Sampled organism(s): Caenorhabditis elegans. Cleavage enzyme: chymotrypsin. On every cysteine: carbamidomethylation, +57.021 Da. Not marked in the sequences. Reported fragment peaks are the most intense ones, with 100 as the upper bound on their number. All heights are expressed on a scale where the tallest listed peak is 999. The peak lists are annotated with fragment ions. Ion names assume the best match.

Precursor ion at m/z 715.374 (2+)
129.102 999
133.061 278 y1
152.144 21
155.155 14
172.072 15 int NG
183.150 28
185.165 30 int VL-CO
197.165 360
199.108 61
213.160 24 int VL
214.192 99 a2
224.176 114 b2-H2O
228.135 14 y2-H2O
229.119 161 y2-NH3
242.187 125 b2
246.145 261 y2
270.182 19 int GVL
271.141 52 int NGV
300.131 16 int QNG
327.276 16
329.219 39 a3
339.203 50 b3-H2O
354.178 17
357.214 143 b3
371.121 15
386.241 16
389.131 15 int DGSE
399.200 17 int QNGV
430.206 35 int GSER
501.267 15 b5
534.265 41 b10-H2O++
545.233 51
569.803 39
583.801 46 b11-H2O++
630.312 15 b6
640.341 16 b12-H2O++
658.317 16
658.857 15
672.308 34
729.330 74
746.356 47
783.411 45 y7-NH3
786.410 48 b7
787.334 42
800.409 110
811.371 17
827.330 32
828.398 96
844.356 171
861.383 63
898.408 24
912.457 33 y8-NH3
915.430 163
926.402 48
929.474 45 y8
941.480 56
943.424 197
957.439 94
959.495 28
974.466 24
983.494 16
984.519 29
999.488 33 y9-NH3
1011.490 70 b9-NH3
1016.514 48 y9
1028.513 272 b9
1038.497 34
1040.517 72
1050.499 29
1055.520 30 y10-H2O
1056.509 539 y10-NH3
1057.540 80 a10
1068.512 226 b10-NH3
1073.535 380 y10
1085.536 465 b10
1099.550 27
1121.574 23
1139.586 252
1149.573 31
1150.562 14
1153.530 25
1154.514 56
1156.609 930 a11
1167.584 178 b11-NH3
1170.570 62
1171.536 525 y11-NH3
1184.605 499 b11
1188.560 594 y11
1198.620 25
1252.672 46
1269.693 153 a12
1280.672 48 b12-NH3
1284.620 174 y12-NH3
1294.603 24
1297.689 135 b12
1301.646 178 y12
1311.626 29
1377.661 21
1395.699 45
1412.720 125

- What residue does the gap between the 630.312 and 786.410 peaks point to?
  The residue mass of arginine (R) is 156.101, which matches the gap of 156.098.

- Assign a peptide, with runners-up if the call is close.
  KIDGSERQNGVLN (prob. 99%)

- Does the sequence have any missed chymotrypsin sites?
  1, located after L12.

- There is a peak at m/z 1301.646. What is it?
  m/z 1301.646, ion y12, the last 12 residues (IDGSERQNGVLN), charge 1+.